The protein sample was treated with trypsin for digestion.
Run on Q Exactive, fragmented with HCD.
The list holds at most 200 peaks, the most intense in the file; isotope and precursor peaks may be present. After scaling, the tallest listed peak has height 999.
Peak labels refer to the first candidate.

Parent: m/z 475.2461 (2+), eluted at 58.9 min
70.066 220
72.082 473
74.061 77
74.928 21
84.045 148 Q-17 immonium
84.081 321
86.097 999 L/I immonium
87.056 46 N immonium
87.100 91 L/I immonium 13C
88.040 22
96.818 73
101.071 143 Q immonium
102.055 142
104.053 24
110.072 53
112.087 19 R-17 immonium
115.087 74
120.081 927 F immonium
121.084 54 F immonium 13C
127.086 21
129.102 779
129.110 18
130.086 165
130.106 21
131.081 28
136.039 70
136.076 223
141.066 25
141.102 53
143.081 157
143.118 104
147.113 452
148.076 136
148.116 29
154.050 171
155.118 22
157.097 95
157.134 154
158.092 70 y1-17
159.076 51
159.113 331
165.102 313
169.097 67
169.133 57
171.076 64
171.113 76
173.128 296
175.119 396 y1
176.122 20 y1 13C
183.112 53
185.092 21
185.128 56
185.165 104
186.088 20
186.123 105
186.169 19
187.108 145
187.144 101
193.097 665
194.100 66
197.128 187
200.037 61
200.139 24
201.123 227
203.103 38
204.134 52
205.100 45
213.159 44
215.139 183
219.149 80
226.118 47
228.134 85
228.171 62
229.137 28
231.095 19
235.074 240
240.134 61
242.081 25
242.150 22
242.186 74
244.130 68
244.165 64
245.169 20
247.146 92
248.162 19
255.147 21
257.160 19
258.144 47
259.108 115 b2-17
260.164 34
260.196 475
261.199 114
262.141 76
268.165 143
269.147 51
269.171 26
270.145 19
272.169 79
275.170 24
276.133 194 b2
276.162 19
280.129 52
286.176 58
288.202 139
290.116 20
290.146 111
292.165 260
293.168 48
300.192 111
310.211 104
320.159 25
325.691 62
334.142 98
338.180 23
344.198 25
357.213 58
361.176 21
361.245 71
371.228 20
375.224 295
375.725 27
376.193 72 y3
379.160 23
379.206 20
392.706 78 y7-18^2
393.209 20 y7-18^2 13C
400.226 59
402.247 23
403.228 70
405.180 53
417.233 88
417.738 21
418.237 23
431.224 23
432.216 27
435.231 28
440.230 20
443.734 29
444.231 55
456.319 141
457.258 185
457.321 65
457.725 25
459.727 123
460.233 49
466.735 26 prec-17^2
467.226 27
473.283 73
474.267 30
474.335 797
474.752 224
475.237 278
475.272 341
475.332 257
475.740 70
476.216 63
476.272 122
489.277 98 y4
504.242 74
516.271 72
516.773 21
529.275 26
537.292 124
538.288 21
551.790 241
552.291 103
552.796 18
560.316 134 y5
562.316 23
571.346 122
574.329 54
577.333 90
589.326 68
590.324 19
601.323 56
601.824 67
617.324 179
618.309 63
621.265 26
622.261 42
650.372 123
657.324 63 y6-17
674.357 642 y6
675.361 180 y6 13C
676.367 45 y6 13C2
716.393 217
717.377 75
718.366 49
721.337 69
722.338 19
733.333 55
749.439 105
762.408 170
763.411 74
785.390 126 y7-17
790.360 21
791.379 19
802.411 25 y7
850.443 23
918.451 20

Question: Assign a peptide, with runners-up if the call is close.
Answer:
- FQNALNSR (very high)
Probable second peptide in the scan: SM[+15.9949]VLVDDR [z=2] - 235.07 = b2; 290.15 = y2; 334.14 = b3; 504.24 = y4; 617.32 = y5; 716.39 = y6